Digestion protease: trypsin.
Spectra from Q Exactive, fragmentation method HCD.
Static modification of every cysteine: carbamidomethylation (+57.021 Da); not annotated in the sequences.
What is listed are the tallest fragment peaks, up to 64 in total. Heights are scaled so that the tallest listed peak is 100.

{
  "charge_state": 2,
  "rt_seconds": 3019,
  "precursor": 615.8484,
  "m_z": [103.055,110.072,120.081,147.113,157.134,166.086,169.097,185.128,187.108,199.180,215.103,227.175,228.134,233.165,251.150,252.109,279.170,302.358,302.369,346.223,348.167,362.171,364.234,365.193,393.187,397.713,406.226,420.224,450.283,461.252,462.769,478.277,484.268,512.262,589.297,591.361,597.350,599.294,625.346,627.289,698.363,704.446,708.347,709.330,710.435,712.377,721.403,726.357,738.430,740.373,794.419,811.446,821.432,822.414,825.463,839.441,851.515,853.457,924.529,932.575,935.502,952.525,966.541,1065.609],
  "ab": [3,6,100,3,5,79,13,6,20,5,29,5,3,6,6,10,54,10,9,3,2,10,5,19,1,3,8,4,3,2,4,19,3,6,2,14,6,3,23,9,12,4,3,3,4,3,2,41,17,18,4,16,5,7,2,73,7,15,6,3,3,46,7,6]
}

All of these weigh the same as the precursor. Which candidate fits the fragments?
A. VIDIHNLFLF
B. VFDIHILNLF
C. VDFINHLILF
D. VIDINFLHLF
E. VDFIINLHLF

Option C. Number of matched b and y ions: 4 for A, 5 for B, 10 for C, 4 for D and 6 for E.

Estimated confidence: confident, 99%
Annotated peaks:
m/z 120.081: F immonium
m/z 166.086: y1
m/z 839.441: b7
m/z 279.170: y2
m/z 952.525: b8
m/z 726.357: b6
m/z 215.103: b2
m/z 187.108: a2
m/z 365.193: internal INH
m/z 478.277: internal INHL
m/z 811.446: a7
m/z 698.363: a6
m/z 252.109: internal NH
m/z 362.171: b3
m/z 822.414: b7-NH3
m/z 924.529: a8
m/z 1065.609: b9
m/z 512.262: internal FINH
m/z 251.150: internal HL
m/z 110.072: H immonium
m/z 227.175: internal LI
m/z 364.234: internal HLI
m/z 821.432: b7-H2O
m/z 199.180: internal LI-CO
m/z 420.224: b7++
m/z 708.347: b6-H2O
m/z 228.134: internal IN
m/z 935.502: b8-NH3
m/z 709.330: b6-NH3
m/z 589.297: b5